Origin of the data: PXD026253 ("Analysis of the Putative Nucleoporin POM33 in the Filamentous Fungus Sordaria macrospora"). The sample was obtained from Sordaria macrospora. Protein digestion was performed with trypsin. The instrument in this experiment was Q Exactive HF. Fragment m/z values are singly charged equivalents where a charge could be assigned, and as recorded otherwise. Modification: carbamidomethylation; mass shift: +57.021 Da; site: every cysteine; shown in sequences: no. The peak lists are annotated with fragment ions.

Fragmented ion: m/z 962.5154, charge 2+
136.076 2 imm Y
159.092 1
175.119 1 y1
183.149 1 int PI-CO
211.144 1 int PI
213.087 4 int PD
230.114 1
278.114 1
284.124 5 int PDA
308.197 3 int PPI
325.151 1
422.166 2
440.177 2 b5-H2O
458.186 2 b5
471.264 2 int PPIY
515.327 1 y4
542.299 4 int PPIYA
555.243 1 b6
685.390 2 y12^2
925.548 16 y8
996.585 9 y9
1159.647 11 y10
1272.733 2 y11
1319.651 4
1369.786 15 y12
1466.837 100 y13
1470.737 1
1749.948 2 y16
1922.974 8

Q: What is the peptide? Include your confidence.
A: SSPDAPPIYAPAIEILNR
Match confidence: confident

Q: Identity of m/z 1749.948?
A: The m/z 1749.948 peak is y16, meaning the last 16 residues (PDAPPIYAPAIEILNR), charge 1+.

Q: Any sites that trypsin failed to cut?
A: None.

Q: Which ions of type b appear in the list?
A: b5 and b6.

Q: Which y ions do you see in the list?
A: y1, y4, y8, y9, y10, y11, y12, y13 and y16.